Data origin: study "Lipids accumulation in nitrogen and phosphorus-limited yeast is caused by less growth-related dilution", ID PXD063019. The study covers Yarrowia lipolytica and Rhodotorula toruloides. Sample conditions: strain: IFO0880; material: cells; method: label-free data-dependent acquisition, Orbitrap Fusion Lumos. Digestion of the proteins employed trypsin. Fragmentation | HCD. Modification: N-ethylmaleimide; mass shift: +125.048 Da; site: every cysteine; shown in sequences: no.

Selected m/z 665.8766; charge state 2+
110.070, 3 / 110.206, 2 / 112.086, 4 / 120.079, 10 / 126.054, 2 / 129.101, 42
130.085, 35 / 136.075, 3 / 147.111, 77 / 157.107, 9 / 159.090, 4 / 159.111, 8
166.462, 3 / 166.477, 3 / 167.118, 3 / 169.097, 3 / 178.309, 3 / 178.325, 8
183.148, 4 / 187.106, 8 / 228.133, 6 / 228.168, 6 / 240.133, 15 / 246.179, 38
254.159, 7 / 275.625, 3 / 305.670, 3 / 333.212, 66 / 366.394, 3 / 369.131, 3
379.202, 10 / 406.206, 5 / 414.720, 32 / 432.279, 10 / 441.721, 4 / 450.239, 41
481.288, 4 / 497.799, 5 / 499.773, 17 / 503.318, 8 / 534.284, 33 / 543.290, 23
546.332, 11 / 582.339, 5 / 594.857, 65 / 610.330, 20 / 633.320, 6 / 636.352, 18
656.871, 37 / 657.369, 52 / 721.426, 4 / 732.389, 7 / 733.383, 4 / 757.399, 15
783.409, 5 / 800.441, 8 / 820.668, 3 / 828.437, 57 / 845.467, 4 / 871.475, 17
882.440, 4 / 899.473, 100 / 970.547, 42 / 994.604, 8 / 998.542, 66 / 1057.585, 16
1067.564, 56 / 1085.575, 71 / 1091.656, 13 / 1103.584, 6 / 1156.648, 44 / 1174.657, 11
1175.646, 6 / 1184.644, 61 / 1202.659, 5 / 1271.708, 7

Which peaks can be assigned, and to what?
b8 = 899.473; y1 = 147.111; b10 = 1085.575; y3 = 333.212; b9 = 998.542; b11 = 1184.644; b7 = 828.437; b10-H2O = 1067.564; precursor-NH3^2 = 657.369; y11-H2O = 1156.648; y1-H2O = 129.101; a9 = 970.547; b8^2 = 450.239; y2 = 246.179; precursor-H2O^2 = 656.871; y1-NH3 = 130.085; b10-H2O^2 = 534.284; b7^2 = 414.720; b10^2 = 543.290; b5 = 610.330; b9^2 = 499.773; a8 = 871.475; b6 = 757.399; y11 = 1174.657; Imm-F = 120.079; b6^2 = 379.202; y4 = 432.279; a7 = 800.441; y5 = 503.318; internal-VS-CO = 159.111; internal-VS = 187.106; b2 = 254.159; internal-LN = 228.133; y2-H2O = 228.168; b7-NH3^2 = 406.206; a5 = 582.339; y7 = 721.426; b4 = 481.288; b8-NH3 = 882.440; Imm-R-NH3 = 112.086; b8-NH3^2 = 441.721; internal-VS-H2O = 169.097

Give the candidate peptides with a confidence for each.
RPLNEFAAVSVK
Estimated probability: 0.99

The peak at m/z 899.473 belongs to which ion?
The identity of the m/z 899.473 peak is b8: the first 8 residues (RPLNEFAA), charge 1+.

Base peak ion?
m/z 899.473 is identified as b8, representing the first 8 residues (RPLNEFAA), charge 1+.

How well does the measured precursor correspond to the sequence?
We calculate m/z 665.8775, so the error is -1.4 ppm.

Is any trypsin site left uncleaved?
Missed sites: 0.